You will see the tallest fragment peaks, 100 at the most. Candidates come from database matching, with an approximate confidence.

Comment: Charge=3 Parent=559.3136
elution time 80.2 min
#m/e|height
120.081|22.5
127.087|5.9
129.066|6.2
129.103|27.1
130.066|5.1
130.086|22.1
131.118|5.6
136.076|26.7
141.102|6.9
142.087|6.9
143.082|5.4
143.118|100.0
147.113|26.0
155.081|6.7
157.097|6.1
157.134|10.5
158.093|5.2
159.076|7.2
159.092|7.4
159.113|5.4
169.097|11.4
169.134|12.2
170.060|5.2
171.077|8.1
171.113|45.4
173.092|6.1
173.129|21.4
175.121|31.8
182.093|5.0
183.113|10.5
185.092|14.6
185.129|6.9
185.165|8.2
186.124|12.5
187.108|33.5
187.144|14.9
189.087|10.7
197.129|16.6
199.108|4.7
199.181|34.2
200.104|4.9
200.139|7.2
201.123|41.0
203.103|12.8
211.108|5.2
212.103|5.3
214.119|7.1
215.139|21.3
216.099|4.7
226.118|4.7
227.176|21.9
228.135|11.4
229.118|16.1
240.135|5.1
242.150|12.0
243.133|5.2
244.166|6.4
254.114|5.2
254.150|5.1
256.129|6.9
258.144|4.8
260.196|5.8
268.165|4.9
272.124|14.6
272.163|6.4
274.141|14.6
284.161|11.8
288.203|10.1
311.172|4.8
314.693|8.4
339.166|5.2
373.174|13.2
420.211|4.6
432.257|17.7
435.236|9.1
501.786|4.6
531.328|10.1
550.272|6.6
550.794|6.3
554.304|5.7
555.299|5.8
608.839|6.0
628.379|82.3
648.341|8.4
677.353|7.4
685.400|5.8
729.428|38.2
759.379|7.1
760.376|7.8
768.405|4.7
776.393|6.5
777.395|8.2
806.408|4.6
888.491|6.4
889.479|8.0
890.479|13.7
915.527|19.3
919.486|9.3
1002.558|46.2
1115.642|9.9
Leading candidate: AVTTSTLSK[Carboxymethyl]TPVASVR
Confidence: more likely than not
Matched peaks:
- 143.118: a2+
- 158.093: y1-NH3+
- 171.113: b2+
- 175.121: y1+
- 240.135: internal VAS-H2O
- 244.166: a3+
- 254.150: b3-H2O+
- 258.144: internal VAS
- 268.165: internal PVA
- 272.163: b3+
- 314.693: y6++
- 432.257: y4+
- 501.786: y9++
- 531.328: y5+
- 628.379: y6+
- 729.428: y7+
- 915.527: y8+
- 1002.558: y9+
- 1115.642: y10+

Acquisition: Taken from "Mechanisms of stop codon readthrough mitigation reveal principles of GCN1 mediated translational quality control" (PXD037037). Organisms in this study: Caenorhabditis elegans and Homo sapiens. Digestion was done with trypsin. Acquired on Q Exactive HF with HCD.